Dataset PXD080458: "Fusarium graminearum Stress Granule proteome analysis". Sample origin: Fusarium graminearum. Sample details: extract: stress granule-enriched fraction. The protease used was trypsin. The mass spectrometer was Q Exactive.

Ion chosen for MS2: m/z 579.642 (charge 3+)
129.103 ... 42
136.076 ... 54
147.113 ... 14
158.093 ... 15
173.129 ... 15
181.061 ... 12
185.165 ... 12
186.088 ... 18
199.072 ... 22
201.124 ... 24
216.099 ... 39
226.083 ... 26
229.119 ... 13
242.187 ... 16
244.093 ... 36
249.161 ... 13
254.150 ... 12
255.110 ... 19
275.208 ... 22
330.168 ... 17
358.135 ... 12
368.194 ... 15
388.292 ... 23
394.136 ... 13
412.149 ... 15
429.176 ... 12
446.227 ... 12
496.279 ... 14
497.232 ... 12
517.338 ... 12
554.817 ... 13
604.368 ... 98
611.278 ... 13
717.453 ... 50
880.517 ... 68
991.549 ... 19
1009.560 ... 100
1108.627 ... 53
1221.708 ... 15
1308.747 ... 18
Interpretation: NENASLVEYISELKK
ID confidence: 0.99
Runners-up: nothing close
Formula: C76H125N19O27 | Intensity explained: 86% | Bond coverage: 13 of 14 | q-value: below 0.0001 | Measured neutral mass: 1735.904 Da
Labelled peaks: 1009.560 (y8) | 604.368 (y5) | 880.517 (y7) | 136.076 (Imm-Y) | 1108.627 (y9) | 717.453 (y6) | 129.103 (y1-18) | 216.099 (a2) | 244.093 (b2) | 226.083 (b2-18) | 201.124 (int SL) | 388.292 (y3) | 275.208 (y2) | 991.549 (y8-18) | 186.088 (int NA) | 1308.747 (y11) | 330.168 (int ISE) | 242.187 (int LK) | 1221.708 (y10) | 173.129 (int SL-28) | 158.093 (int NA-28) | 412.149 (b4-17) | 496.279 (y8-18^2) | 147.113 (y1) | 611.278 (b6-18) | 229.119 (int VE) | 554.817 (y9^2) | 517.338 (y4) | 358.135 (b3) | 429.176 (b4)